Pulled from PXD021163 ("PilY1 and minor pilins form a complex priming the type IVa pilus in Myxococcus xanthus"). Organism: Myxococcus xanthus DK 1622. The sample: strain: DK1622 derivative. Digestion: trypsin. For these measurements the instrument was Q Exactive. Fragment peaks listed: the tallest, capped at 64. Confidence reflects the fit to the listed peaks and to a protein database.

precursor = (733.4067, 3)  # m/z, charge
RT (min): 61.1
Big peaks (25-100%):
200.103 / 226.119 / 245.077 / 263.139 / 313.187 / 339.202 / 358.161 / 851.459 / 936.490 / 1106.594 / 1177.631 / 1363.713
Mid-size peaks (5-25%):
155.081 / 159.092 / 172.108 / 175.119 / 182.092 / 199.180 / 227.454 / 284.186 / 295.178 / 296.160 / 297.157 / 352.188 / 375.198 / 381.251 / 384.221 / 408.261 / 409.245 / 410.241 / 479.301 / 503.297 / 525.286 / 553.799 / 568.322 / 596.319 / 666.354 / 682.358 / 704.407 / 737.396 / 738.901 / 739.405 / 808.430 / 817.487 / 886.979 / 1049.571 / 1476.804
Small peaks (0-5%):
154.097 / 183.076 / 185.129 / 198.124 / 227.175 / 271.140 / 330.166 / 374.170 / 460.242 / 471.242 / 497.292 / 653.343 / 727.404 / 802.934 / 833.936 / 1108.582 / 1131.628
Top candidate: QALIAPQLWAGIQAAYKAER, probability 50% or QAIIAPQLWAGIQAAYKAER, probability 50%
These differ only by I and L, which have the same mass.
Precursor neutral mass: 2197.198 Da
Fragment assignments for the first candidate: 175.119 [y1]; 375.198 [y3]; 503.297 [y4]; 666.354 [y5]; 737.396 [y6]; 808.430 [y7]; 936.490 [y8]; 1049.571 [y9]; 525.286 [y9 2+]; 1106.594 [y10]; 553.799 [y10 2+]; 1177.631 [y11]; 1363.713 [y12]; 682.358 [y12 2+]; 1476.804 [y13]; 738.901 [y13 2+]; 802.934 [y14 2+]; 851.459 [y15 2+]; 886.979 [y16 2+]; 200.103 [b2]; 313.187 [b3]; 460.242 [y8-NH3 2+]; 182.092 [b2-H2O]; 183.076 [b2-NH3]; 295.178 [b3-H2O]; 296.160 [b3-NH3]; 408.261 [b4-H2O]; 409.245 [b4-NH3]; 479.301 [b5-H2O]; 704.407 [b7-H2O]; 817.487 [b8-H2O]; 1131.628 [b11-H2O]; 172.108 [a2]; 727.404 [p-H2O 3+]; 185.129 [AL internal]; 198.124 [PQ-CO internal]; 199.180 [LI-CO internal]; 226.119 [PQ internal]; 227.175 [LI internal]; 271.140 [QAA internal]; 297.157 [APQ internal]; 339.202 [PQL internal]; 410.241 [IAPQ internal]; 596.319 [PQLWA internal]; 653.343 [PQLWAG internal]; 159.092 [imm. W]; 739.405 [y13 2+ M+1]